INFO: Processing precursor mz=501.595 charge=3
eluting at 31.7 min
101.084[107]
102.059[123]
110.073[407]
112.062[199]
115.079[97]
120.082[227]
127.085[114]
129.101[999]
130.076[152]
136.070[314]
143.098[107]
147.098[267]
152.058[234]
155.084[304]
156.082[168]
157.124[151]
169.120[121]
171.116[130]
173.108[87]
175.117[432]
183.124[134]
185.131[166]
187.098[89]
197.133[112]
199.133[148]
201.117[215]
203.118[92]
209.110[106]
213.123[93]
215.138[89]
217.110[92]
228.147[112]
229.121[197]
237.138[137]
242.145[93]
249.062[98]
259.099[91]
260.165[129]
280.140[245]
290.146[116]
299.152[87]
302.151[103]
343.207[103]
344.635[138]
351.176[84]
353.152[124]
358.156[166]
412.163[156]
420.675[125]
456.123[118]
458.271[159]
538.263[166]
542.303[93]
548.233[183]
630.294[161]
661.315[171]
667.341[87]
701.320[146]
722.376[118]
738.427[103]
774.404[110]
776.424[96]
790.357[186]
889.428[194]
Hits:
#1 KEEVKVEIEEDR (0.90)
Mods: none
Intensity explained: 12%
Backbone bonds with an ion: 6 of 11
Neutral mass: 1501.763 Da
What each peak is: {"y1": 175.117, "y2": 290.146, "y4": 548.233, "y5": 661.315, "y6": 790.357, "y7": 889.428}

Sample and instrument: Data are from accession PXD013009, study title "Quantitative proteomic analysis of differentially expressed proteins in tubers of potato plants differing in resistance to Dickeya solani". The sample analysed here came from Solanum tuberosum. Experimental condition: material: tuber tissue. Digestion protease: trypsin. Acquisition was done on Q Exactive.